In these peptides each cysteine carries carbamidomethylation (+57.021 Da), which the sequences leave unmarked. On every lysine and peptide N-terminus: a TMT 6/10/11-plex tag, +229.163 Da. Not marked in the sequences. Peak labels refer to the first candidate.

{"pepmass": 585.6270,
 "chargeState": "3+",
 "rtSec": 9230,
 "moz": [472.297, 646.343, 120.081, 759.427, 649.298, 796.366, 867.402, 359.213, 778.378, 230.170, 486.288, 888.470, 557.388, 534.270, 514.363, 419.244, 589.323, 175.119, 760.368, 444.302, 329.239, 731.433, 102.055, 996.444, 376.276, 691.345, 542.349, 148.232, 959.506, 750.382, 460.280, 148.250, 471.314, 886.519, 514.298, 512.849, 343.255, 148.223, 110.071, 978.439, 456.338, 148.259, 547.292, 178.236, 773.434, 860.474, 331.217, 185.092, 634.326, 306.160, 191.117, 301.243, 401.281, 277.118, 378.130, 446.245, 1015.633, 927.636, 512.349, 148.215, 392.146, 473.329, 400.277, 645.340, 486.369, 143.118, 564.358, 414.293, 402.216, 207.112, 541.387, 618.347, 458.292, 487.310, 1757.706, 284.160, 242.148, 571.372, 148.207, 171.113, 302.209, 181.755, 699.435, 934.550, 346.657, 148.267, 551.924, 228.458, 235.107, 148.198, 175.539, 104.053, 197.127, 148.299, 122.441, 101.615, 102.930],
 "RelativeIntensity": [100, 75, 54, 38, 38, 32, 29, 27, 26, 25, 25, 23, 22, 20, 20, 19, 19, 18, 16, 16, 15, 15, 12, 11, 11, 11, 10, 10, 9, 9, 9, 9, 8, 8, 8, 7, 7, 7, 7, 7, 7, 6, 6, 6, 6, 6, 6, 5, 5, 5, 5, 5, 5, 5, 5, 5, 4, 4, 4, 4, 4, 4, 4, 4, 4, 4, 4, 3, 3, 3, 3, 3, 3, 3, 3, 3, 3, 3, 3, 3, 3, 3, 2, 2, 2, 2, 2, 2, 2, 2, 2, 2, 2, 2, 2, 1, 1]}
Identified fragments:
* 102.055 = imm E
* 104.053 = imm M
* 120.081 = imm F
* 143.118 = internal-GL-28
* 171.113 = internal-GL
* 175.119 = y1
* 230.170 = whole tag
* 301.243 = a1
* 306.160 = y2
* 329.239 = b1
* 378.130 = internal-FDD
* 402.216 = y3-17
* 419.244 = y3
* 460.280 = b2
* 534.270 = y4
* 589.323 = b3
* 618.347 = a4
* 646.343 = b4
* 649.298 = y5
* 731.433 = a5
* 759.427 = b5
* 796.366 = y6
* 860.474 = a6
* 867.402 = y7
* 888.470 = b6
* 959.506 = b7
* 978.439 = y8-18
* 996.444 = y8
Likeliest peptide: VMEGLEAFDDLMR, probability 0.99
Mods: only the fixed ones
Explained intensity: 49%
Backbone bonds with an ion: 12 of 12
Residues whose order the peaks leave open: none

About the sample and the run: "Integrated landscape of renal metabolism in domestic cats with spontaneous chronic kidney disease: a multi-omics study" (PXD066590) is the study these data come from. The sample under study is from Felis catus. Sample details: material: kidney medulla. Digestion: trypsin. The mass spectrometer was Orbitrap Fusion Lumos.